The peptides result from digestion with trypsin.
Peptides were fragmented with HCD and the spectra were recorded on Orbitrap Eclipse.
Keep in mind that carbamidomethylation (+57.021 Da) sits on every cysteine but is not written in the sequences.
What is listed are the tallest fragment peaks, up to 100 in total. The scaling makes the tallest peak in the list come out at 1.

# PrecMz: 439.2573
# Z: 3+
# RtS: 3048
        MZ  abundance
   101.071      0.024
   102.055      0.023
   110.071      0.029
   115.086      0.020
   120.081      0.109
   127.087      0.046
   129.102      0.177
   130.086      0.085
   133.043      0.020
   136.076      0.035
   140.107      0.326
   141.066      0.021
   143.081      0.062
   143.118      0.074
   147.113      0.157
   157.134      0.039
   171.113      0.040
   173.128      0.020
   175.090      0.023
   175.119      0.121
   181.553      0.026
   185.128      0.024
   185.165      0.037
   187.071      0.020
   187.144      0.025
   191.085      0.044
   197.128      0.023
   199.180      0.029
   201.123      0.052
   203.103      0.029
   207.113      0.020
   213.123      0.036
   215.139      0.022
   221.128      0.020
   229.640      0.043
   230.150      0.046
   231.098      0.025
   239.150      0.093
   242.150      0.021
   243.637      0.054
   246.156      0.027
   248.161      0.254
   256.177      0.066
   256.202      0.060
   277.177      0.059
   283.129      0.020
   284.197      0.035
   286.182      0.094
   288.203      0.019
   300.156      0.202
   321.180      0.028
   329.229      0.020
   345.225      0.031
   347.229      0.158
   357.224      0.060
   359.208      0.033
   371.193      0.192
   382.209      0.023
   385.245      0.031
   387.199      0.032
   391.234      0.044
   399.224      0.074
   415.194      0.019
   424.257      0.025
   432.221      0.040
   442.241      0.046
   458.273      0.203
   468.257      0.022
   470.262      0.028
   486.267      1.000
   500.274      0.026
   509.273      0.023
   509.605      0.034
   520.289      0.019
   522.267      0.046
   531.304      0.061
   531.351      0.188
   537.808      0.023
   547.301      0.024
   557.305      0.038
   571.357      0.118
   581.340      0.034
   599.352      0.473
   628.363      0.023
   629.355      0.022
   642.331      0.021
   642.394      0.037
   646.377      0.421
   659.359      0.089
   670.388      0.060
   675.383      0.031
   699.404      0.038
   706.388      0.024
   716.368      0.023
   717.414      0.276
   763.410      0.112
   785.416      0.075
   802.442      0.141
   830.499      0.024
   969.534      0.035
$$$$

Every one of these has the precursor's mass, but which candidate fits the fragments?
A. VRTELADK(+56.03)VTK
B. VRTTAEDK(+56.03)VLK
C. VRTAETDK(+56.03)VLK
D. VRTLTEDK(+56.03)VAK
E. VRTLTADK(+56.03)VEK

VRTELADK(+56.03)VTK, choice A.

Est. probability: 90%
Interpreted peaks: 102.055 (immonium E), 120.081 (b2-NH3++), 129.102 (y1-H2O+), 130.086 (y1-NH3+), 147.113 (y1+), 157.134 (internal LA-CO), 173.128 (internal VT-CO), 185.128 (internal LA), 187.071 (internal AD), 201.123 (internal VT), 203.103 (internal TE-CO), 230.150 (y2-H2O+), 231.098 (internal TE), 239.150 (b2-NH3+), 243.637 (b4++), 248.161 (y2+), 256.177 (b2+), 256.202 (internal K(+56.03)V-CO), 284.197 (internal K(+56.03)V), 300.156 (internal DK(+56.03)), 329.229 (a3+), 347.229 (y3+), 357.224 (b3+), 359.208 (y6++), 371.193 (internal ADK(+56.03)), 385.245 (internal K(+56.03)VT), 387.199 (internal RTE), 399.224 (internal DK(+56.03)V), 458.273 (a4+), 468.257 (b4-H2O+), 470.262 (internal ADK(+56.03)V), 486.267 (b4+), 500.274 (internal DK(+56.03)VT), 531.351 (y4+), 571.357 (a5+), 581.340 (b5-H2O+), 599.352 (b5+), 628.363 (y5-H2O+), 629.355 (y5-NH3+), 642.394 (a6+), 646.377 (y5+), 670.388 (b6+), 699.404 (y6-H2O+), 717.414 (y6+), 785.416 (b7+), 830.499 (y7+), 969.534 (b8+)